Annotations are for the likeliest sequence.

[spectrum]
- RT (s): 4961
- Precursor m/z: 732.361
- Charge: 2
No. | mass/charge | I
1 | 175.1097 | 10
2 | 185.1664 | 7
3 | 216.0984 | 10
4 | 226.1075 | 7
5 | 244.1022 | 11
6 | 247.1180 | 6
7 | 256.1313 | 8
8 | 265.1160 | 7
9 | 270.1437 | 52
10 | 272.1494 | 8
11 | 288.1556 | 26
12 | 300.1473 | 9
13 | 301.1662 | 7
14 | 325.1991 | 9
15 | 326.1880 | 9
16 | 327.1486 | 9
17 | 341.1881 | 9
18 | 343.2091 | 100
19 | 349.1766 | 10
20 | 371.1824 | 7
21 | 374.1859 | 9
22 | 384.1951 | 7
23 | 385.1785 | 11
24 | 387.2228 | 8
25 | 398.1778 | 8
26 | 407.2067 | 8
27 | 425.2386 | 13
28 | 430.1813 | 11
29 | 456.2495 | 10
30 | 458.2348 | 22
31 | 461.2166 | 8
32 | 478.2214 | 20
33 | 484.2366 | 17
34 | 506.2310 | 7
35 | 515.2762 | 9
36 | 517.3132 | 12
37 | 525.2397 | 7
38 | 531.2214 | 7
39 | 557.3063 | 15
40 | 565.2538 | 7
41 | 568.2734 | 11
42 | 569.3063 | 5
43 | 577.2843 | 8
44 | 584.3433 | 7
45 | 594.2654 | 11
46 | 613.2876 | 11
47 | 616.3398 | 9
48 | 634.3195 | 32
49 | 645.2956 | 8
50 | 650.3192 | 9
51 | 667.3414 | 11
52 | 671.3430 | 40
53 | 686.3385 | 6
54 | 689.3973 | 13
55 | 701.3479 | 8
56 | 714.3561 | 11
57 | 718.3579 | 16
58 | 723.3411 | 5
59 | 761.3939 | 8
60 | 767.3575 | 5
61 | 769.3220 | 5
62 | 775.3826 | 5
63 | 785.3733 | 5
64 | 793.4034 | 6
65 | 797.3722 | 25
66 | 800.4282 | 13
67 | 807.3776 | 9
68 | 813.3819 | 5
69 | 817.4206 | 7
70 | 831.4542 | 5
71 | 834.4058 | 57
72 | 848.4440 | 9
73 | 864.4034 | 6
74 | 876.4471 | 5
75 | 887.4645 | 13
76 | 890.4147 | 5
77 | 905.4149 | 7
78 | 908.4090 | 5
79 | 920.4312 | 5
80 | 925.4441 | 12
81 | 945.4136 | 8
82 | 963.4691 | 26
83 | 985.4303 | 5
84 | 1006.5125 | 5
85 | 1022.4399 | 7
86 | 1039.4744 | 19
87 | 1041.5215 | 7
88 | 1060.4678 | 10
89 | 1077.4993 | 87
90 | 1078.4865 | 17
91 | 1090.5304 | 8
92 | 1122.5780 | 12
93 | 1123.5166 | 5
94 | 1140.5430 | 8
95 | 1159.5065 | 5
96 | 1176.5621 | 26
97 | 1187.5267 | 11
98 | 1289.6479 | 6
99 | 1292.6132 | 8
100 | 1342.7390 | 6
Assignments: 349.18 = y3, 478.22 = y4, 577.28 = y5, 634.32 = y6, 797.37 = y7, 925.44 = y8, 1039.47 = y9, 1140.54 = y10, 425.24 = b4, 667.34 = b6, 908.41 = y8-NH3, 1022.44 = y9-NH3, 1123.52 = y10-NH3, 650.32 = b6-NH3, 813.38 = b7-NH3, 723.34 = precursor-H2O^2+
What it could be:
* [-17.0265]-QVLTNQYGVESSR (prob. 99%)
Modified residues: cyclisation to pyroglutamate on the N-terminus
Molecular formula: C62H98N18O23
Cleavages seen: 8 of 12
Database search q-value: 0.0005
Order taken from the database: Q1-L3, S11-R13

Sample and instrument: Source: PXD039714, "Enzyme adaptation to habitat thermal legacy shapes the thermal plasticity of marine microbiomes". The sample: organism: marine sediment microbial community; material: marine sediment proteome. The proteins had been digested by trypsin. Note that the instrument was TripleTOF 5600.